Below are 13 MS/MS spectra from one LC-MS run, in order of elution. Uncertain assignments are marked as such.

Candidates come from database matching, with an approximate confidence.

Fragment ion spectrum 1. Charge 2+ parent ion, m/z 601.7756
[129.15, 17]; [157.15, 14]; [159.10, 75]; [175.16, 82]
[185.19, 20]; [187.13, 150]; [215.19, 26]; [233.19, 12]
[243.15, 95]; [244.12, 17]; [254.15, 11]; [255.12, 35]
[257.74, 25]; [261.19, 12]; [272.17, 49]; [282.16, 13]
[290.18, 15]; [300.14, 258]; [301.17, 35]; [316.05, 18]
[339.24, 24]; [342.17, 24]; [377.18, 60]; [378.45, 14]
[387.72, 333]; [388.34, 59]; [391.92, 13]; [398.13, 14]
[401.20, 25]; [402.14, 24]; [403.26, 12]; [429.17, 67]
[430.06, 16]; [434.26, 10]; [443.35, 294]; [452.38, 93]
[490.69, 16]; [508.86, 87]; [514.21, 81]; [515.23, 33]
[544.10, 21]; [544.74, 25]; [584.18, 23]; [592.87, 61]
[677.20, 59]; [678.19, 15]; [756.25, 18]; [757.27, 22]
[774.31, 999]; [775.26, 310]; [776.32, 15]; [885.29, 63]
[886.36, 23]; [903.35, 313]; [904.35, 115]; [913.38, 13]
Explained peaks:
y1 +R: 175.16
y3 +SD: 377.18
y4 +H: 514.21
y5 +Y: 677.20
y5++: 339.24
y6 +P: 774.31
y6++: 387.72
y7 +E: 903.35
y7++: 452.38
y8++ +I: 508.86
b2 +DA: 187.13
b3 +I: 300.14
b4 +E: 429.17
b8: 913.38
y6-NH3: 757.27
y7-H2O: 885.29
y7-H2O++: 443.35
a2: 159.10
a4: 401.20
parent-H2O++: 592.87
b4 13C: 430.06
y4 13C: 515.23
y5 13C: 678.19
y6 13C: 775.26
y7 13C: 904.35
Sequence: DAIEPYHSDR, 0.99

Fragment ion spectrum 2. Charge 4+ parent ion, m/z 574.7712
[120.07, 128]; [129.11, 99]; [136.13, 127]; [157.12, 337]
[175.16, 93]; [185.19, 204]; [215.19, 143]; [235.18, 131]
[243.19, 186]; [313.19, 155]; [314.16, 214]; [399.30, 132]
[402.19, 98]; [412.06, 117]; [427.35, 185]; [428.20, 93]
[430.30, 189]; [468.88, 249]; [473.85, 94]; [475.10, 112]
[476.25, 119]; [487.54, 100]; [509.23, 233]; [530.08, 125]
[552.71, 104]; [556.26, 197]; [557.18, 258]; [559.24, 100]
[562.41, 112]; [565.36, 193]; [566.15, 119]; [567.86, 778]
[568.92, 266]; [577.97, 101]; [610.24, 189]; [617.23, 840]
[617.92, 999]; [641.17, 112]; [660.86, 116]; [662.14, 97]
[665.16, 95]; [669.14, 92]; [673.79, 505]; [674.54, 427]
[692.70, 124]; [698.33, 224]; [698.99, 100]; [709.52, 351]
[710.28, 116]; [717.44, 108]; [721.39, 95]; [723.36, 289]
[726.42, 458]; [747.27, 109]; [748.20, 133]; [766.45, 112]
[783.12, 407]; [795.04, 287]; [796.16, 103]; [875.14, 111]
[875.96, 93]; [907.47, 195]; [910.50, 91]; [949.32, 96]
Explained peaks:
y1 +R: 175.16
y3 +AR: 402.19
y9++: 567.86
y10++ +V: 617.23
y11++ +L: 673.79
y12++ +A: 709.52
y13++ +N: 766.45
y14++ +G: 795.04
y15++ +C[+57.0215]: 875.14
y16++ +A: 910.50
b2 +AL: 185.19
b3 +Q: 313.19
b4 +Y: 476.25
b9: 949.32
y2-NH3: 314.16
b7-NH3: 747.27
a2 or y1-H2O: 157.12
immonium Y: 136.13
Sequence: ALQYAC[+57.0215]GNALVC[+57.0215]DNVEDARR picked at isotope +1, 0.99

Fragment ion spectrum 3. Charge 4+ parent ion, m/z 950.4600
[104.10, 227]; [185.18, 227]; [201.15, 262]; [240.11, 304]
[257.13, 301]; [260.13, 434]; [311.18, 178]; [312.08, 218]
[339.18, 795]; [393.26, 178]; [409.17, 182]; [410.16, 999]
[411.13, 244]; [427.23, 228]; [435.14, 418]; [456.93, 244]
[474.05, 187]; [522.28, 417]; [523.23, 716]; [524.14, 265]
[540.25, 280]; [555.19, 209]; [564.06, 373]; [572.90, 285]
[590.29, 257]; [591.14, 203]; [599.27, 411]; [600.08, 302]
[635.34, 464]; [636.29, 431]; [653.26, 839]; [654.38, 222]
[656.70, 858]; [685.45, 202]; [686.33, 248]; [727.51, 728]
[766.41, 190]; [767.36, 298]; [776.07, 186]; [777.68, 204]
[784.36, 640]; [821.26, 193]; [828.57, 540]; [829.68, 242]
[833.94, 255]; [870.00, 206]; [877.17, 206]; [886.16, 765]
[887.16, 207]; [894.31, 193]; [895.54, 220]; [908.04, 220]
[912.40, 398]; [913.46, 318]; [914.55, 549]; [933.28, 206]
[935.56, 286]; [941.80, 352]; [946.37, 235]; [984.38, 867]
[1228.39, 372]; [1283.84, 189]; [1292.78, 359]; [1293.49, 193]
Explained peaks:
y3 +C[+57.0215]QK: 435.14
y5 +TV: 635.34
y12++: 727.51
y14++ +TT: 828.57
y16++ +VD: 935.56
y17++ +P: 984.38
y18+++ +S: 685.45
y21+++ +SAN: 776.07
y23++ +EE: 1292.78
b4: 427.23
b5 +L: 540.25
b6 +L: 653.26
b7 +M: 784.36
b8 +Q: 912.40
b10++ +MT: 572.90
b4-H2O: 409.17
b4-NH3: 410.16
b5-NH3: 523.23
b7-H2O: 766.41
b7-NH3: 767.36
b17-H2O++: 908.04
b2 or y2-H2O: 257.13
b5-H2O or b9++: 522.28
y10 or y22++: 1228.39
immonium M: 104.10
b4-NH3 13C: 411.13
b5-NH3 13C: 524.14
b6 13C: 654.38
Sequence: QQVALLMQMTAEESANSPVDTTPKH[+57.0215]PSQSTVC[+57.0215]QK, 0.35 or QQVALLMQMTAEESANSPVDTTPK[+57.0215]HPSQSTVC[+57.0215]QK, 0.30
Same sequence; the site is what is uncertain.

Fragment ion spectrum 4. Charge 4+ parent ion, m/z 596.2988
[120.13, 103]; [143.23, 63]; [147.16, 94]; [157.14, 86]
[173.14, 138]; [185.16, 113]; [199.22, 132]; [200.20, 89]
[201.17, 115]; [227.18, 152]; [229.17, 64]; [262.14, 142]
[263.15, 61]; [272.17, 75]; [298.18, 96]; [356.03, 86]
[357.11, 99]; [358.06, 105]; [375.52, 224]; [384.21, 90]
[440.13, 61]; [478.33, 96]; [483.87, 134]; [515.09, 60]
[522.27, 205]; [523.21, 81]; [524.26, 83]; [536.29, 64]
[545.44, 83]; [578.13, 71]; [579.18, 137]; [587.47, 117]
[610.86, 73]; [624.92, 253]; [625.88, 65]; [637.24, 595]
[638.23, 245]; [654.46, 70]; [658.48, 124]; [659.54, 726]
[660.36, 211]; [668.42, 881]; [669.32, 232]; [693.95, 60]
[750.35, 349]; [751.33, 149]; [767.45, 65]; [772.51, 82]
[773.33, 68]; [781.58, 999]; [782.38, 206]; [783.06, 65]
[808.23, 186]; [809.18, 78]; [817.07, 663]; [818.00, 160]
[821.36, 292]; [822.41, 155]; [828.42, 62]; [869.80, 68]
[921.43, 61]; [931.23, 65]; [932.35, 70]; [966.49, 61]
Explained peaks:
y1 +K: 147.16
y2 +D: 262.14
y4 +FL: 522.27
y5 +D: 637.24
y6 +L: 750.35
y7 +A: 821.36
y9++ +PE: 524.26
b3 +FVH: 384.21
b10++: 624.92
b11++ +S: 668.42
b13++ +PE: 781.58
b14++ +A: 817.07
y8-H2O: 932.35
b2-H2O: 229.17
b11-H2O++: 659.54
b13-H2O++: 772.51
immonium F: 120.13
y4 13C: 523.21
y5 13C: 638.23
y6 13C: 751.33
y7 13C: 822.41
Sequence: FVHSENQH[+57.0215]LVSPEALDFLDK, 0.40 or FVH[+57.0215]SENQHLVSPEALDFLDK, 0.10 or FVHSE[+57.0215]NQHLVSPEALDFLDK, 0.10 or [+57.0215]-FVHSENQHLVSPEALDFLDK, 0.10
Same sequence; the site is what is uncertain.

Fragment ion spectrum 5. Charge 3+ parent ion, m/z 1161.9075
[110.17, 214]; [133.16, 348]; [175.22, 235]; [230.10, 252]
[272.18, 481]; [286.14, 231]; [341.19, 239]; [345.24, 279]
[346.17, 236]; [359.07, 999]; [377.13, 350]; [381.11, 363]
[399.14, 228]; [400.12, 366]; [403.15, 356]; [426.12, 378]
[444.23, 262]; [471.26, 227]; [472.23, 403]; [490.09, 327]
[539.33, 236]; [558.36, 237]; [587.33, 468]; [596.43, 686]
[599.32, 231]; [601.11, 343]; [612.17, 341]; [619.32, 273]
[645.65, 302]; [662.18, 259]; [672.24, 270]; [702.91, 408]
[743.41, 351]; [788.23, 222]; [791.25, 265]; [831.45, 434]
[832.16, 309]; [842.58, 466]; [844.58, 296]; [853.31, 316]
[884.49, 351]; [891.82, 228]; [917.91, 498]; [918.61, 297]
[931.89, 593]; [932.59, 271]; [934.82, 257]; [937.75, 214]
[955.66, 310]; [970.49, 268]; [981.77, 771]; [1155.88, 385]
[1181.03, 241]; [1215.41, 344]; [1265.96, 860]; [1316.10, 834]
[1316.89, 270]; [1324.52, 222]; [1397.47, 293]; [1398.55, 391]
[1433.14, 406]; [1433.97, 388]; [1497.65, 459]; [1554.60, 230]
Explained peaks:
y1 +R: 175.22
y2 +P: 272.18
y3 +Q: 400.12
y6 +MLV: 743.41
y7 +V: 842.58
y10++ +HPD: 596.43
y12++ +NV: 702.91
y14++ +QE: 831.45
y16++ +GD: 917.91
y17++ +K: 981.77
y24++: 1316.10
y25++ +Y: 1397.47
y25+++: 931.89
y26++ +A: 1433.14
y26+++: 955.66
y27++ +E: 1497.65
b3 +ESC[+57.0215]: 377.13
b4 +L: 490.09
b5 +E: 619.32
b7 +AY: 853.31
b22++: 1215.41
b3-H2O: 359.07
b4-H2O: 472.23
b6-H2O: 672.24
parent-H2O+++: 1155.88
immonium H: 110.17
Sequence: ESC[+57.0215]LEAYTGIVQGLKGDQENVHPDVMLVQPR picked at isotope +1, 0.25 or ESC[+57.0215]LEAYTGIVQGLKGDQEN[+0.9840]VHPDVMLVQPR, 0.25 or ESC[+57.0215]LEAYTGIVQGLKGDQ[+0.9840]ENVHPDVMLVQPR, 0.20 or ESC[+57.0215]LEAYTGIVQ[+0.9840]GLKGDQENVHPDVMLVQPR, 0.10

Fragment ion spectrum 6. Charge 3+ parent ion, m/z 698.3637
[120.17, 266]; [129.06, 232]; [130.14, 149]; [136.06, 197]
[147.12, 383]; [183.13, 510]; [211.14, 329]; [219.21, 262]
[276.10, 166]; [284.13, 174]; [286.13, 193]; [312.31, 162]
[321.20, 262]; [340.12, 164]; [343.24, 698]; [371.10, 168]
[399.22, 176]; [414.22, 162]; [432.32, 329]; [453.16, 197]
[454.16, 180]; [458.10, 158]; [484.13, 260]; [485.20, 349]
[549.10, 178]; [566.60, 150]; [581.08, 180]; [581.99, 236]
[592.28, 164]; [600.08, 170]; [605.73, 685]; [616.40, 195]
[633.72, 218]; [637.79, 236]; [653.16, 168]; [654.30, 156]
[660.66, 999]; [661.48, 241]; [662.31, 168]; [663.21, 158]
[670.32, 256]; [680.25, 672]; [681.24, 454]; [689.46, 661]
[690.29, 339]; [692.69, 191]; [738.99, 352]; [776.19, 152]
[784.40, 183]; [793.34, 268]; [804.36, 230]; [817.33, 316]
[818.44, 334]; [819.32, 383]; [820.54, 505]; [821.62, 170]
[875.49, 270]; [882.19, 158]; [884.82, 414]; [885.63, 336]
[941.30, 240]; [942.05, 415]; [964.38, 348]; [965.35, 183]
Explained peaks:
y1 +K: 147.12
y3 +PV: 343.24
y7: 817.33
y11++: 637.79
y13++ +MA: 738.99
y14++ +Y: 820.54
y15++ +E: 884.82
y17+++ +PL: 660.66
b2 +LP: 211.14
b4 +LE: 453.16
b5 +Y: 616.40
b7 +MA: 818.44
b10++ +IC[+57.0215]A: 581.99
b15++: 875.49
y1-H2O: 129.06
a2: 183.13
immonium Y: 136.06
Sequence: LPLEYMAIC[+57.0215]ALC[+57.0215]AKDPVK picked at isotope +1, 0.99

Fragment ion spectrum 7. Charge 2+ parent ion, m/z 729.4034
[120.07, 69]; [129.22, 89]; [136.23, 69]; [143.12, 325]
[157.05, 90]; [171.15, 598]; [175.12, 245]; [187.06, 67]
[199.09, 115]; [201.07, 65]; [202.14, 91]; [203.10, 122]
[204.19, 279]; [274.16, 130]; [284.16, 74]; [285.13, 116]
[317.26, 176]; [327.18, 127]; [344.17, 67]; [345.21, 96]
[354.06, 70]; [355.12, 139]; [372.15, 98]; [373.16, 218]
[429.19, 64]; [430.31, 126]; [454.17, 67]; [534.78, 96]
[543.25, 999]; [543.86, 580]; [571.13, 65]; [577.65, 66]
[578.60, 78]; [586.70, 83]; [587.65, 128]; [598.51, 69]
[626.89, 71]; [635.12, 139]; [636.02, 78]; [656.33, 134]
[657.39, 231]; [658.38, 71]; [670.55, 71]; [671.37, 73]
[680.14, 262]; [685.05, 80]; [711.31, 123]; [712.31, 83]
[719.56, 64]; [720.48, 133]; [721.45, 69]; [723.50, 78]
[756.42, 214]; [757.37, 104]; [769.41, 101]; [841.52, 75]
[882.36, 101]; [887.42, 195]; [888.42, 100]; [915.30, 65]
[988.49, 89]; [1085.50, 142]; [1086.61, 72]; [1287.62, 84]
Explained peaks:
y2 +GK: 204.19
y3 +L: 317.26
y4 +L: 430.31
y5 +L: 543.25
y10++: 543.86
y11++ +S: 587.65
y12 +N: 1287.62
y13++ +A: 680.14
b2 +VA: 171.15
b3 +N: 285.13
b4 +S: 372.15
y1-H2O: 129.22
y2-NH3: 187.06
b4-NH3: 355.12
a2: 143.12
a4: 344.17
a9: 887.42
parent-H2O++: 720.48
Sequence: VANSPTMVN[+0.9840]LLLGK, 0.50 or VAN[+0.9840]SPTMVNLLLGK, 0.10
Same sequence; the site is what is uncertain.

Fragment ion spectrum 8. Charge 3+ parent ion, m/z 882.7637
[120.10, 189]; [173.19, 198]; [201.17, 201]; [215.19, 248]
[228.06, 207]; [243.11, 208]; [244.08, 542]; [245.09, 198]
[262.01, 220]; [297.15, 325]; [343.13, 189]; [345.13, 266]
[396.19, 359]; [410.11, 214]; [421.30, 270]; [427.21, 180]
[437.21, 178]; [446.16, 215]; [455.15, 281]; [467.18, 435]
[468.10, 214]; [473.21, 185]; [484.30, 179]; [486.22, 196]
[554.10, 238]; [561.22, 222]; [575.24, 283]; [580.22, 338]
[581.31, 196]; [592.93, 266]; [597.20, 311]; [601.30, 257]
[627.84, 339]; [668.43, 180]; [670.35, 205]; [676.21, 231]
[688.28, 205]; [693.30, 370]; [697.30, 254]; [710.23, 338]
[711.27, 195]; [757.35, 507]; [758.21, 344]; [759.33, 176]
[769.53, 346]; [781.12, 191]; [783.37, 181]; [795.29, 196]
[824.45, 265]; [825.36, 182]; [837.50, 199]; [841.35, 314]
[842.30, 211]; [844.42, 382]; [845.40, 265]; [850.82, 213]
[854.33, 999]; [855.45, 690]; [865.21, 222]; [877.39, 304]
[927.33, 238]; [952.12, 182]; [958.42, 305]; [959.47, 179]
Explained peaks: no assignments
Sequence: unassigned

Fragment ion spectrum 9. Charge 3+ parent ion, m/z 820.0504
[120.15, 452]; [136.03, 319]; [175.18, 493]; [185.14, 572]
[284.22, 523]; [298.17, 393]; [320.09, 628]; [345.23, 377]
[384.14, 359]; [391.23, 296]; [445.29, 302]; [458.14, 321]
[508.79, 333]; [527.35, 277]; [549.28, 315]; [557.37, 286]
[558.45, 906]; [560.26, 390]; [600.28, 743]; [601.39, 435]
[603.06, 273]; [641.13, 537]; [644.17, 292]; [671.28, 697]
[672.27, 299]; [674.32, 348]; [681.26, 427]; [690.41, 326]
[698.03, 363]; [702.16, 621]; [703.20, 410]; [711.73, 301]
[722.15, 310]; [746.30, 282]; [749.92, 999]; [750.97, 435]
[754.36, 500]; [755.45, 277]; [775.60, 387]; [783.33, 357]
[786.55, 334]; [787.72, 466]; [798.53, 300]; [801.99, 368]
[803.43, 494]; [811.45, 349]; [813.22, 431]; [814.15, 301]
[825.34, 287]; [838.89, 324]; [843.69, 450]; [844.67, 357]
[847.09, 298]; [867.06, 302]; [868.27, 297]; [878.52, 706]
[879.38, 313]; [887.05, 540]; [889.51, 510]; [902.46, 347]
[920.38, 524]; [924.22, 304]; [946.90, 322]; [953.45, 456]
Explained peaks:
y1 +R: 175.18
y3 +VA: 345.23
y4 +L: 458.14
y6 +AA: 600.28
y7 +A: 671.28
y9 +AM[+15.9949]: 889.51
y13++: 644.17
y16++ +PGG: 749.92
y18++ +PC[+57.0215]: 878.52
b3 +FGD: 320.09
b6 +VPW: 702.16
b10++: 557.37
a4 or b7-H2O++: 391.23
immonium F: 120.15
y7 13C: 672.27
Sequence: FGDVPWPC[+57.0215]PGGGDPEAM[+15.9949]AAALVAR picked at isotope +1, 0.90

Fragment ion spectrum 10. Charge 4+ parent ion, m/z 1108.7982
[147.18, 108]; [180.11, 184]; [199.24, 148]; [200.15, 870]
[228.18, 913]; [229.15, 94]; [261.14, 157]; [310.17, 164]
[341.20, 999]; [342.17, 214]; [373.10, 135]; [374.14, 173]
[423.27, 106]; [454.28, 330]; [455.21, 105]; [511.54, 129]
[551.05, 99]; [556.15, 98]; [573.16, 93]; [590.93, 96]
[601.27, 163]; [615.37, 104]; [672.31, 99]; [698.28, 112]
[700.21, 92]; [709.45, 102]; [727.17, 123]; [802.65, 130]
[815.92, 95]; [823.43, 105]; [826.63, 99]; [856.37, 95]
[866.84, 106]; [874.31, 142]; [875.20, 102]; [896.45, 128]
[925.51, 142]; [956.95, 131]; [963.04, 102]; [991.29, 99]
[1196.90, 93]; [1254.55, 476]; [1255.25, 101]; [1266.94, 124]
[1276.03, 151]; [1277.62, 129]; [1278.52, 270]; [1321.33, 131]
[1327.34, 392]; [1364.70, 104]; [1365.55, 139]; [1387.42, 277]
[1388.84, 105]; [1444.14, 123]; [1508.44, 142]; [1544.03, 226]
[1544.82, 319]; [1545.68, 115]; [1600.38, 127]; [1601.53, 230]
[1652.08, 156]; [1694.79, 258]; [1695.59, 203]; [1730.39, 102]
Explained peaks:
y1 +K: 147.18
y2 +Y: 310.17
y3 +I: 423.27
y11++: 709.45
y13++ +EV: 823.43
y21++: 1266.94
y23+++ +IE: 925.51
y24++ +I: 1444.14
y29++: 1694.79
y30++ +A: 1730.39
y31+++ +E: 1196.90
y33+++ +GD: 1254.55
y35+++ +M[+15.9949]A: 1327.34
y36+++ +I: 1364.70
b2 +NI: 228.18
b3 +L: 341.20
b4 +I: 454.28
b5 +M[+15.9949]: 601.27
b6 +A: 672.31
b28++: 1508.44
a2: 200.15
b4 13C: 455.21
Sequence: NILIM[+15.9949]AGDEASTIAEIIEEC[+57.0215]GGLEKIEVLQQHEN[+0.9840]EDIYK, 0.40 or NILIM[+15.9949]AGDEASTIAEIIEEC[+57.0215]GGLEKIEVLQQHENEDIYK picked at isotope +1, 0.20 or NILIM[+15.9949]AGDEASTIAEIIEEC[+57.0215]GGLEKIEVLQ[+0.9840]QHENEDIYK, 0.10 or NILIM[+15.9949]AGDEASTIAEIIEEC[+57.0215]GGLEKIEVLQQ[+0.9840]HENEDIYK, 0.10
Either deamidation, or the instrument picked a heavier isotope.

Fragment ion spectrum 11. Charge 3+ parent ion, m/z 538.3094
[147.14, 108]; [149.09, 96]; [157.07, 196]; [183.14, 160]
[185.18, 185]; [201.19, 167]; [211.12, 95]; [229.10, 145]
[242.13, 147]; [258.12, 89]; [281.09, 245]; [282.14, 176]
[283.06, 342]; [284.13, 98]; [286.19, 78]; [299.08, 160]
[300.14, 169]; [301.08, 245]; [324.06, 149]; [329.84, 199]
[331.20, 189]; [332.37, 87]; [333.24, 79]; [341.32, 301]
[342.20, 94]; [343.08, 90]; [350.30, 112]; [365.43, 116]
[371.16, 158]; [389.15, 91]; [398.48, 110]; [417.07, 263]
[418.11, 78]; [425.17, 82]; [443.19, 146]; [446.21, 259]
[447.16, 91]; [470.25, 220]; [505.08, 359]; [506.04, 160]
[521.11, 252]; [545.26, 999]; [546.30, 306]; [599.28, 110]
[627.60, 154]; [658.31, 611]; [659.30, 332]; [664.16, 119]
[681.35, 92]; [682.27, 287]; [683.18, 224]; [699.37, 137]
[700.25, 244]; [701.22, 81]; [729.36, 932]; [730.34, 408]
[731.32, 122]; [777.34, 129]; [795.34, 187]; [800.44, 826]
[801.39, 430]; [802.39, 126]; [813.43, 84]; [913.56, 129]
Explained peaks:
y1 +K: 147.14
y3 +AI: 331.20
y4 +D: 446.21
y5 +V: 545.26
y6 +I: 658.31
y6++: 329.84
y7 +A: 729.36
y7++: 365.43
y8 +A: 800.44
y9 +L: 913.56
b2 +EV: 229.10
b4 +IQ: 470.25
b5 +Q[+0.9840]: 599.28
b6 +T: 700.25
b7 +L: 813.43
b8++ +A: 443.19
y2-H2O: 242.13
b6-H2O: 682.27
b7-H2O: 795.34
y4 13C: 447.16
y5 13C: 546.30
y6 13C: 659.30
b6 13C: 701.22
y7 13C: 730.34
y8 13C: 801.39
Sequence: EVIQQ[+0.9840]TLAAIVDAIK, 0.80 or EVIQ[+0.9840]QTLAAIVDAIK, 0.20
Same sequence; the site is what is uncertain.

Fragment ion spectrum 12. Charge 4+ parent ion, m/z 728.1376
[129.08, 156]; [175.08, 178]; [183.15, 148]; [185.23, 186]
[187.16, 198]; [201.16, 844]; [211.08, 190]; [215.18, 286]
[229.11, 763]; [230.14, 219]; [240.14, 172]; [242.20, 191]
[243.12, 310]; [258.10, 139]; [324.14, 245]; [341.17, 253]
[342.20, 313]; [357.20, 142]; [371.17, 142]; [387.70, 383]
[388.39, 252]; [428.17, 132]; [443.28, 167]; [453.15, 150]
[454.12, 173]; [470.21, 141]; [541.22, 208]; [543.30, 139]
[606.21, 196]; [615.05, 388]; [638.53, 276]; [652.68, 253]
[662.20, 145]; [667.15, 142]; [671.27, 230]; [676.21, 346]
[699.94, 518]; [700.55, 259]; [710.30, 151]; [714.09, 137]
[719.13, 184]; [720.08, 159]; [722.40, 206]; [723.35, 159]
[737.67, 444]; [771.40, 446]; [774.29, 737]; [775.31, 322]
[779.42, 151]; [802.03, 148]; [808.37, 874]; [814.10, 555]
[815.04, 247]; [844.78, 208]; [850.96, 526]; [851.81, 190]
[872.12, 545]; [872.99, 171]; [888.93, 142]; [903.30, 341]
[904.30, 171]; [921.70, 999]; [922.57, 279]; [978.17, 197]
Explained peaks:
y1 +R: 175.08
y6: 774.29
y6++: 387.70
y7 +E: 903.30
y12++: 722.40
y15++ +DAI: 872.12
y16++ +V: 921.70
y17++ +I: 978.17
y18+++ +A: 676.21
y19+++ +A: 699.94
y20+++ +L: 737.67
y21+++ +T: 771.40
b2 +EV: 229.11
b3 +I: 342.20
b2-H2O: 211.08
b3-H2O: 324.14
a2: 201.16
y22+++ or y14++: 814.10
y6 13C: 775.31
y7 13C: 904.30
Sequence: EVIQ[+0.9840]QTLAAIVDAIKLDAIEPYHSDR, 0.50 or EVIQQ[+0.9840]TLAAIVDAIKLDAIEPYHSDR, 0.40
Same sequence; the site is what is uncertain.

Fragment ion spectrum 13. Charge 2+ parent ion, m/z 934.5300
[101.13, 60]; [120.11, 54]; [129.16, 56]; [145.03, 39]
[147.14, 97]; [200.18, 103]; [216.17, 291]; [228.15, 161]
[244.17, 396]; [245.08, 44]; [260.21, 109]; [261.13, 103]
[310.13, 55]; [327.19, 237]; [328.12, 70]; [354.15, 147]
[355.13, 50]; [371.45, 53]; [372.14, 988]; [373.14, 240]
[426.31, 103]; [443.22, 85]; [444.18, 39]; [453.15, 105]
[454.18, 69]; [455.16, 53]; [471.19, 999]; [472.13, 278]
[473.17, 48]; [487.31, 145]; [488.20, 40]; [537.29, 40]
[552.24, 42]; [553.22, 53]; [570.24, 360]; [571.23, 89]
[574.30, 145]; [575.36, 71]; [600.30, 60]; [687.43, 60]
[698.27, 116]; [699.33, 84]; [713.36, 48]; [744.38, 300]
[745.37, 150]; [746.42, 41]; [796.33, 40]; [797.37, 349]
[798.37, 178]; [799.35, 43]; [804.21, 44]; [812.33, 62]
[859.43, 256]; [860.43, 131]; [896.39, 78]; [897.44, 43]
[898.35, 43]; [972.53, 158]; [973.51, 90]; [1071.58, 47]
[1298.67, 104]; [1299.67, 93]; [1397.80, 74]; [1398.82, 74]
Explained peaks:
y1 +K: 147.14
y2 +L: 260.21
y4 +NI: 487.31
y5 +S: 574.30
y6 +L: 687.43
y7 +G: 744.38
y8 +D: 859.43
y9 +L: 972.53
y10 +V: 1071.58
y12 +QV: 1298.67
y13 +V: 1397.80
b2 +[+57.0215]-DA: 244.17
b3 +Q: 372.14
b4 +V: 471.19
b5 +V: 570.24
b6 +Q: 698.27
b7 +V: 797.37
b8 +V: 896.39
y1-H2O: 129.16
b3-H2O: 354.15
b4-H2O: 453.15
b5-H2O: 552.24
b5-NH3: 553.22
a1: 145.03
a2: 216.17
a4: 443.22
b4 13C: 472.13
y4 13C: 488.20
b5 13C: 571.23
y5 13C: 575.36
y7 13C: 745.37
b7 13C: 798.37
y8 13C: 860.43
b8 13C: 897.44
y9 13C: 973.51
y12 13C: 1299.67
y13 13C: 1398.82
Sequence: [+57.0215]-DAQVVQVVLDGLSNILK, 0.70

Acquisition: Derived from Mus musculus. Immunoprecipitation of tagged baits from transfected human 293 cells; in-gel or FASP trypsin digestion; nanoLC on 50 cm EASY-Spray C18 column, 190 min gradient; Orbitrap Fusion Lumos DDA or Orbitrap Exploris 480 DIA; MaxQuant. Conditions of this sample: material: cells; treatment: bait: wild-type EGFP-ANKRD11. Enzyme: trypsin. MS2 fragmentation method: HCD. Fragment tolerance: 0.5 m/z.